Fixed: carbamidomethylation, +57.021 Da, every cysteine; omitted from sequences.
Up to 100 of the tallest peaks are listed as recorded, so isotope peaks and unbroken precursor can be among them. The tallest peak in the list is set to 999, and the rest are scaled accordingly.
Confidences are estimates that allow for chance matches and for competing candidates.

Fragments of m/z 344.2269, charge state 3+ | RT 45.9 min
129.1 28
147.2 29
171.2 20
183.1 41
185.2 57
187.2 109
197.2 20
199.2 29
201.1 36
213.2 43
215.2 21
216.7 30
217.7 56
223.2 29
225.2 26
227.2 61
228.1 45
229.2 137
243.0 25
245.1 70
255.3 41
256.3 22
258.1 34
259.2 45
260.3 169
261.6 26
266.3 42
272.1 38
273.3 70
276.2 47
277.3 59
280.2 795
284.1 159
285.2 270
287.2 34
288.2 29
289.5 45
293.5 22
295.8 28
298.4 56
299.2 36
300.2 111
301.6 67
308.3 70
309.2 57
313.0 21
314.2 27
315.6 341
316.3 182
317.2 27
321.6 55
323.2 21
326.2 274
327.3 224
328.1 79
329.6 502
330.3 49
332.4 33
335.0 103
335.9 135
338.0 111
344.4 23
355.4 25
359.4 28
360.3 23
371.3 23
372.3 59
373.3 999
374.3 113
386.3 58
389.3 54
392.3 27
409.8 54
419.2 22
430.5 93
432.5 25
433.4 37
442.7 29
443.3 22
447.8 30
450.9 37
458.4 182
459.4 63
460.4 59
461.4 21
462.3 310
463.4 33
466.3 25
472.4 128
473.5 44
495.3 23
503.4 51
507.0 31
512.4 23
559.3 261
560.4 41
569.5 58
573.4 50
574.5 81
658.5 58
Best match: KIGYPVIIK
Confidence: secure
Other candidates: nothing close
Mods: none | Calculated monoisotopic mass: 1029.6587 Da | Explained intensity: 45% | Bond coverage: 5 of 8 | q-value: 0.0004
Annotation:
147.2 y1
260.3 y2
373.3 y3
187.2 y3++
472.4 y4
569.5 y5
285.2 y5++
462.3 b4
559.3 b5
280.2 b5++
658.5 b6
329.6 b6++
374.3 y3 isotope
463.4 b4 isotope
473.5 y4 isotope
560.4 b5 isotope

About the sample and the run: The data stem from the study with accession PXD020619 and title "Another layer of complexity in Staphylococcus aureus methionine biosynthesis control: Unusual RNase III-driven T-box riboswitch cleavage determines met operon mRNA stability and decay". This one is from Staphylococcus aureus subsp. aureus str. Newman. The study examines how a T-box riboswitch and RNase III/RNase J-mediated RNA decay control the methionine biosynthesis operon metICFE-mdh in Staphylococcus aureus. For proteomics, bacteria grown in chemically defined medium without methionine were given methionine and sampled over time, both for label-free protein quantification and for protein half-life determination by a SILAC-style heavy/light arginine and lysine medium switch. Conditions of this sample: strain: Newman; material: cells; medium: chemically defined medium without methionine; treatment: methionine addition after methionine deprivation; dose: 10 mM methionine; time: 60 min after methionine addition; method: Orbitrap Elite, label-free. For digestion, trypsin was used. The fragments were produced by CID. MS2 resolution: low (0.5 m/z tolerance).